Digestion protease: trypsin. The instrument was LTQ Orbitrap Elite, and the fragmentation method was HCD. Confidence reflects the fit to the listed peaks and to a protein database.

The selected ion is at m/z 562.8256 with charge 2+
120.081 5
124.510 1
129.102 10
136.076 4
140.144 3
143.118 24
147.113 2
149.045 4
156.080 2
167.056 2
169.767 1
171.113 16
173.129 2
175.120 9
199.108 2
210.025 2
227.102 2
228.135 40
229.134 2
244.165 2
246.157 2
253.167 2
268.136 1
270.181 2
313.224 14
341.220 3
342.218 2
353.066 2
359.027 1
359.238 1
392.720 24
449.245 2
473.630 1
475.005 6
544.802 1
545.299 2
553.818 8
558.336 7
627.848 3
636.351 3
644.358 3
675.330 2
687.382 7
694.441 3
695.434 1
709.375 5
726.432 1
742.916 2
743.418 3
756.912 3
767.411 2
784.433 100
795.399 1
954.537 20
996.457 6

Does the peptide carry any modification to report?
No.

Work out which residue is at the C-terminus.
R = arginine.

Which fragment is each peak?
y7 784.43
b3 228.14
a2 143.12
y7^2 392.72
y9 954.54
b2 171.11
a4 313.22
y1 175.12
precursor-H2O^2 553.82
y5 558.34
y6 687.38
b4 341.22
y7-NH3 767.41
VGL internal 270.18
PE-CO internal 199.11
y2 246.16
PE internal 227.10
y3-NH3 342.22
y3 359.24

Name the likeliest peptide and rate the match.
AVGLPEAQLAR
Certainty: 99%
Alternatives: nothing close

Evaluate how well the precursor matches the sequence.
The calculated m/z equals 562.8248; accordingly, the error equals +1.5 ppm.

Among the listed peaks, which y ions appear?
y1, y2, y3, y5, y6, y7 and y9.

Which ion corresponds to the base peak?
The ion observed at m/z 784.433 is y7. It represents the last 7 residues (PEAQLAR), charge 1+.